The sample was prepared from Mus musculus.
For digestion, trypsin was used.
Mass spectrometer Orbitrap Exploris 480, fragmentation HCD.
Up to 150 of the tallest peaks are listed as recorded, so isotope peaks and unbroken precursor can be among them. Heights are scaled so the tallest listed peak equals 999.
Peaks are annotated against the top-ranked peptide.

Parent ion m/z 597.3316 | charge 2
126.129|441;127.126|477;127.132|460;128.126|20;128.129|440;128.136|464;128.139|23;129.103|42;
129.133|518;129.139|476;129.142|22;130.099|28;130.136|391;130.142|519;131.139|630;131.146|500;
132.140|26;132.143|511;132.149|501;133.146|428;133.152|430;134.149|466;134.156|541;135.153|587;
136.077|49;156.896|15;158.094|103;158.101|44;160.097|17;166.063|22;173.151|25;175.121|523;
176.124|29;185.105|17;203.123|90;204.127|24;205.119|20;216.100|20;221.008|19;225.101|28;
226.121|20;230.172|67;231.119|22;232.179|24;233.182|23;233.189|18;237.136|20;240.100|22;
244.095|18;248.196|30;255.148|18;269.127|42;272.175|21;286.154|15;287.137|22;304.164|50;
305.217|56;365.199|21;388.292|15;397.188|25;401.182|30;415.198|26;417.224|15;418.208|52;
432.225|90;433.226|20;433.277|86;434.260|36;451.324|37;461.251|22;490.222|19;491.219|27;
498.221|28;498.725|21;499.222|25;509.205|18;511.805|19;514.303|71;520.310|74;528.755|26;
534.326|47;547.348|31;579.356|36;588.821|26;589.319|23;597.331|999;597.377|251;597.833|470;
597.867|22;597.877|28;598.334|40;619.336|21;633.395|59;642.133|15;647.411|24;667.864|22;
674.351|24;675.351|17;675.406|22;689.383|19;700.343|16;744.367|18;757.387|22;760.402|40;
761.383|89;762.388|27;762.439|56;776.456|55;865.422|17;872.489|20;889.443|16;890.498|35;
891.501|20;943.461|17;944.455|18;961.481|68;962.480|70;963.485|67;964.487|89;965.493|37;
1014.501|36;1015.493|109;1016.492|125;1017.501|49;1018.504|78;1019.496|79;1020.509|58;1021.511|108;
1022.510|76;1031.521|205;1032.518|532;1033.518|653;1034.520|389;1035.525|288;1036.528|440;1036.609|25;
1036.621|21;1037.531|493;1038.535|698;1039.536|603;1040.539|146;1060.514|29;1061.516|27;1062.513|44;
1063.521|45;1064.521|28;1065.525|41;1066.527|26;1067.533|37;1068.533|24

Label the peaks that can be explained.
126.129	reporter
127.126	reporter
127.132	reporter
128.126	reporter
128.129	reporter
128.136	reporter
128.139	reporter
129.133	reporter
129.139	reporter
129.142	reporter
130.136	reporter
130.142	reporter
131.139	reporter
131.146	reporter
132.140	reporter
132.143	reporter
132.149	reporter
133.146	reporter
133.152	reporter
134.149	reporter
134.156	reporter
135.153	reporter
158.094	y1-NH3
175.121	y1
176.124	y1 M+1
286.154	y2-H2O
287.137	y2-NH3
304.164	y2
305.217	whole tag
415.198	y3-NH3
432.225	y3
433.226	y3 M+1
433.277	b1
520.310	b2
588.821	parent-NH3++
589.319	parent-NH3++ M+1
597.331	parent++
597.833	parent++ M+1
598.334	parent++ M+2
633.395	b3
674.351	y5
675.351	y5 M+1
761.383	y6
762.388	y6 M+1
762.439	b4
872.489	b5-H2O
890.498	b5
891.501	b5 M+1

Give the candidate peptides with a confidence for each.
1) [TMTpro]-QSLEQER: high, 85%
2) [TMTpro]-QTLENER: very low, 10%
More than one peptide fits the precursor and some of the fragments.